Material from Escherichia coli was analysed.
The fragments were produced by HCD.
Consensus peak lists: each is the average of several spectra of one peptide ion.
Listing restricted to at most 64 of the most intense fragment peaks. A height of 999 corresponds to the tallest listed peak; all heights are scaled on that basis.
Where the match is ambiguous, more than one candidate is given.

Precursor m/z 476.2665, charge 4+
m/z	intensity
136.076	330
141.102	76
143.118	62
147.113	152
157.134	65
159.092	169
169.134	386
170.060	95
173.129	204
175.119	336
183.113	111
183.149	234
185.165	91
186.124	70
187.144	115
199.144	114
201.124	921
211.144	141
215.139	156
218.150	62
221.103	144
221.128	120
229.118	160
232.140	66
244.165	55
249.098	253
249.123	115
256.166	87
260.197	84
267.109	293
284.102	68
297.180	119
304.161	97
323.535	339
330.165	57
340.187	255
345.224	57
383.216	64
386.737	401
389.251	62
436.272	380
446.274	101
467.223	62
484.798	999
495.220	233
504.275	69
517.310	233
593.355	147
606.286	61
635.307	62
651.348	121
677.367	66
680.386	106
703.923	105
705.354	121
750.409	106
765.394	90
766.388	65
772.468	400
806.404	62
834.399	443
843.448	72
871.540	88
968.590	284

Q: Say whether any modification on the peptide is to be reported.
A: Yes - propionamide on K12.

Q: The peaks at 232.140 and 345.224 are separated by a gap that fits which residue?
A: The two peaks differ by 113.084; this matches leucine or isoleucine (L/I), residue mass 113.084.

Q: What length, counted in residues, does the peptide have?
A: 17 amino acid residues.

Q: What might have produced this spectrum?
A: DLEHPIEVPVGK[Propionamide]ATLGR
Est. probability: 0.99

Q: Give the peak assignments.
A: {"y(1)": 175.119, "a(2)": 201.124, "b(2)": 229.118, "y(2)": 232.140, "a(3)": 330.165, "PIE internal": 340.187, "y(3)": 345.224, "y(4)": 446.274, "a(4)": 467.223, "b(4)": 495.220, "y(5)": 517.310, "a(6)": 677.367, "b(6)": 705.354, "a(7)": 806.404, "b(7)": 834.399}

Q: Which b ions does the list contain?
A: b2, b4, b6 and b7.

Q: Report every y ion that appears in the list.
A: y1, y2, y3, y4 and y5.